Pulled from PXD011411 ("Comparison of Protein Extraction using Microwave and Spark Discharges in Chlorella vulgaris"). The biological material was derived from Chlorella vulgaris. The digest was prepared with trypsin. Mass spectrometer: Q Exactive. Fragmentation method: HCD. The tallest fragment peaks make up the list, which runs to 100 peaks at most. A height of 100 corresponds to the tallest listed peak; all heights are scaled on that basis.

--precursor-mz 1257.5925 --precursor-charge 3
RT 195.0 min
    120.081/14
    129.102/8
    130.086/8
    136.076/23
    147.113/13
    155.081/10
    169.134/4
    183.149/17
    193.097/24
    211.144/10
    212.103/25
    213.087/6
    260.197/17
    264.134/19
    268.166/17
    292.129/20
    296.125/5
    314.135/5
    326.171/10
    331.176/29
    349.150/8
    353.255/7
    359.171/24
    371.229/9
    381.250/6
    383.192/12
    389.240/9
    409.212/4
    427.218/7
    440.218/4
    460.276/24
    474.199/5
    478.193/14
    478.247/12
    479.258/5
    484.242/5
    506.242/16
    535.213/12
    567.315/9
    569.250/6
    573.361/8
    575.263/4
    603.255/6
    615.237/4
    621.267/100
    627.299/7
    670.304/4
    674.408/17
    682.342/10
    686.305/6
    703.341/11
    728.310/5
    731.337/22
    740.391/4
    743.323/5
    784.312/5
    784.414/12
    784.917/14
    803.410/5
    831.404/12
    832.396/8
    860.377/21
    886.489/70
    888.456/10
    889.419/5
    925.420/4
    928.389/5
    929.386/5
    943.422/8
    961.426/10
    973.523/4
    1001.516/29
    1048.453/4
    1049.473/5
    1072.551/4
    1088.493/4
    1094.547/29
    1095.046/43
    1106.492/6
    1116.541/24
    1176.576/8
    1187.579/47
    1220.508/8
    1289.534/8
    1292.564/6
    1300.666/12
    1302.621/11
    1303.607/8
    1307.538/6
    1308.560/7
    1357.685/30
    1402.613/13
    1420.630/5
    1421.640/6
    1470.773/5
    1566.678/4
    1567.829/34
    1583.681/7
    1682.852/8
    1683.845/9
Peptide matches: {"[+57.0215]-YAGEGPVETSGDSLYPGGFFDPLGLADDPDTLAELK": "65%", "something else": "35%"}
Peak annotations: int(PGGFFD) 621.267; y8 886.489; y11 1187.579; y21(2+) isotope 1095.046; y15 1567.829; y13 1357.685; y21(2+) 1094.547; y9 1001.516; int(PGG) 212.103; y10 1116.541; a1 193.097; int(PGGF) 359.171; y4 460.276; immonium Y 136.076; b7 731.337; b8 860.377; b2 292.129; a2 264.134; y2 260.197; int(PL-CO) 183.149; int(PLG) 268.166; y6 674.408; int(PGGFF) 506.242; b4 478.193; y15(2+) isotope 784.917; immonium F 120.081; b14-H2O 1402.613; y1 147.113; b5 535.213; y15(2+) 784.414; int(EGPV) 383.192; y12 1300.666; a7 703.341; int(GP) 155.081; int(PL) 211.144; b9 961.426; int(PVE) 326.171; y3 389.240; y16 isotope 1683.845; int(PLGLAD) 567.315; y3-H2O 371.229; b3 349.150; b12 1220.508; y1-NH3 130.086; b9-H2O 943.422; y16 1682.852; y1-H2O 129.102; b13-H2O 1289.534; y5 573.361; int(PDTLAE) 627.299; b15 1583.681; int(PVET) 427.218; b13 1307.538; b14 isotope 1421.640; int(DP) 213.087; int(PLGL) 381.250; b14 1420.630; int(PDT) 314.135; y14 1470.773; int(PDT-H2O) 296.125; b10 1048.453